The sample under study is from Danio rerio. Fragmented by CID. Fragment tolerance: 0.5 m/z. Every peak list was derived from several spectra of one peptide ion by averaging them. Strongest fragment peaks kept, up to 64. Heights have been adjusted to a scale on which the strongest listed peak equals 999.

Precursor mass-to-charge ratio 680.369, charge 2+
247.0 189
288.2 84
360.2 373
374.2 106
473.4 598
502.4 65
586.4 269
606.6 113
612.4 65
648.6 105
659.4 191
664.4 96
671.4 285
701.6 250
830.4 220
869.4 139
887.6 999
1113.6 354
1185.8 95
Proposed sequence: VM[Oxidation]ILGEDLGQLR
How sure: 0.99
Close rivals: none
Modified residues: oxidation on M2; Elemental formula: C58H102N16O19S; Explained intensity: 89%; Cleavages seen: 8 of 11; Residues the ladder does not order: V1-M2, L8-Q10
Fragment ions: 288.2 is y2, 586.4 is y5, 701.6 is y6, 830.4 is y7, 887.6 is y8, 1113.6 is y10, 247.0 is b2, 360.2 is b3, 659.4 is b6, 1185.8 is b11, 502.4 is a5, 473.4 is y4 or b4, 869.4 is b8-H2O or y8-H2O, 671.4 is precursor-H2O++